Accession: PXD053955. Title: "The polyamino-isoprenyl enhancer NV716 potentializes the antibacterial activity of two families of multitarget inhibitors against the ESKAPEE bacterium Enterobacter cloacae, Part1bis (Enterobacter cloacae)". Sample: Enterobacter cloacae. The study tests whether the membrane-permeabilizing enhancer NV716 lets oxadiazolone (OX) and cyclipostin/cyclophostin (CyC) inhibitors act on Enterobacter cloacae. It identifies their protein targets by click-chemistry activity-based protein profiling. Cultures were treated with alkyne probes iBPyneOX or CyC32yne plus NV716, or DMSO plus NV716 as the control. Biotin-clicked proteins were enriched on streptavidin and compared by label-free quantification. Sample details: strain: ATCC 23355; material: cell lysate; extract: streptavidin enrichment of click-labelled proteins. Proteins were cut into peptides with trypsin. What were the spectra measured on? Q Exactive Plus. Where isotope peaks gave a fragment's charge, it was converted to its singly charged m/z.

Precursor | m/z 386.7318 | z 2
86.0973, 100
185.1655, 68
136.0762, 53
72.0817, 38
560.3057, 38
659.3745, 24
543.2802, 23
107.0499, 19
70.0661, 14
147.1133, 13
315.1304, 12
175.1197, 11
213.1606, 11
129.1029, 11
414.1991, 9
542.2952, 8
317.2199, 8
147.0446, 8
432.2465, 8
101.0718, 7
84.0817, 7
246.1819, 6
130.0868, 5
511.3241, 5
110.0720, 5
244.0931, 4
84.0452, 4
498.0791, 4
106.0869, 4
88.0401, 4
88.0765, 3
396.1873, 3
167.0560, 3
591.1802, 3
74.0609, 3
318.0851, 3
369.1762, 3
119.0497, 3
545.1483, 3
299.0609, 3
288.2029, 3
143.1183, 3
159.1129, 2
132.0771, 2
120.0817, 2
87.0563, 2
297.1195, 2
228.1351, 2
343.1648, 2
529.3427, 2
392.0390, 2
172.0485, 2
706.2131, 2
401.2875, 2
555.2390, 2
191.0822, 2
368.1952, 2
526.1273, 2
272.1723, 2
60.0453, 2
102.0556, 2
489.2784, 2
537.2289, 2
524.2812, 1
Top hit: LVQDAVK (prob. 0.99)
Theoretical neutral mass: 771.4491 Da
Precursor mass error: -0.0 ppm
Matched intensity: 68%
Bonds covered: 6 of 6
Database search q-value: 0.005
Neutral mass: 771.449 Da
Residues the ladder does not order: none
Matched peaks: 72.0817 -> immonium V; 84.0452 -> immonium Q-NH3; 84.0817 -> immonium K-NH3; 86.0973 -> immonium L/I; 88.0401 -> immonium D; 101.0718 -> immonium Q; 129.1029 -> y1-H2O; 130.0868 -> y1-NH3; 147.1133 -> y1; 185.1655 -> a2; 213.1606 -> b2; 228.1351 -> internal VQ; 244.0931 -> internal QD; 246.1819 -> y2; 315.1304 -> internal QDA; 317.2199 -> y3; 343.1648 -> internal VQD; 414.1991 -> internal VQDA; 432.2465 -> y4; 542.2952 -> y5-H2O; 543.2802 -> y5-NH3; 560.3057 -> y5; 659.3745 -> y6